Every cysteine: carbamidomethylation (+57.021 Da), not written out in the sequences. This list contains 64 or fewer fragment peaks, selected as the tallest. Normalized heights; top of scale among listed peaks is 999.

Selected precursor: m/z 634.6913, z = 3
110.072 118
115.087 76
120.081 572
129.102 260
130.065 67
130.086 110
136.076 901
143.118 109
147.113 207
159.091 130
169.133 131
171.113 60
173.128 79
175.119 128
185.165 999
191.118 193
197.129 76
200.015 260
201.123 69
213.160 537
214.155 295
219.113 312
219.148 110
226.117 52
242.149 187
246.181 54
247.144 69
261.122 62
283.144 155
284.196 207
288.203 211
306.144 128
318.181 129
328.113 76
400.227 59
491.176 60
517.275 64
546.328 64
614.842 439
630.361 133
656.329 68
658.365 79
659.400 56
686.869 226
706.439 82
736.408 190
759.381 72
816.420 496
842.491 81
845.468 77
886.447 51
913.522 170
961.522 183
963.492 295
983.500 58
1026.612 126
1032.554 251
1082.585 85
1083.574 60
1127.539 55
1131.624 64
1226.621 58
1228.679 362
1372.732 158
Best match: IVAFVGSPVASEEKELVK
Match confidence: confident, 99%
Also possible: none close
Molecular formula: C87H144N20O27 | Theoretical neutral mass: 1901.0510 Da | Matched intensity: 54% | Protein's organism: Tenebrio molitor | Neutral mass: 1901.052 Da
Matched peaks:
110.072 118 unassigned
115.087 76 unassigned
120.081 572 immonium F
129.102 260 y1-H2O
130.065 67 unassigned
130.086 110 y1-NH3
136.076 901 unassigned
143.118 109 VA-CO internal
147.113 207 y1
159.091 130 unassigned
169.133 131 PV-CO internal
171.113 60 VA internal
173.128 79 unassigned
175.119 128 unassigned
185.165 999 a2
191.118 193 AF-CO internal
197.129 76 PV internal
200.015 260 unassigned
201.123 69 unassigned
213.160 537 b2
214.155 295 unassigned
219.113 312 AF internal
219.148 110 FV-CO internal
226.117 52 unassigned
242.149 187 unassigned
246.181 54 y2
247.144 69 FV internal
261.122 62 unassigned
283.144 155 unassigned
284.196 207 b3
288.203 211 unassigned
306.144 128 unassigned
318.181 129 VAF internal
328.113 76 unassigned
400.227 59 unassigned
491.176 60 unassigned
517.275 64 unassigned
546.328 64 unassigned
614.842 439 y11^2
630.361 133 unassigned
656.329 68 unassigned
658.365 79 y12^2
659.400 56 unassigned
686.869 226 y13^2
706.439 82 unassigned
736.408 190 y14^2
759.381 72 unassigned
816.420 496 unassigned
842.491 81 unassigned
845.468 77 unassigned
886.447 51 unassigned
913.522 170 unassigned
961.522 183 y8
963.492 295 unassigned
983.500 58 unassigned
1026.612 126 unassigned
1032.554 251 y9
1082.585 85 unassigned
1083.574 60 unassigned
1127.539 55 unassigned
1131.624 64 y10
1226.621 58 unassigned
1228.679 362 y11
1372.732 158 y13

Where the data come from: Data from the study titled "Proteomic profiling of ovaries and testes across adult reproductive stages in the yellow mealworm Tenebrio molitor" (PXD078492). Biological source: Tenebrio molitor. Recorded for this sample: material: ovary; time: 1 days post-eclosion. The protease used was trypsin. Peptides were fragmented with HCD and the spectra were recorded on Q Exactive HF.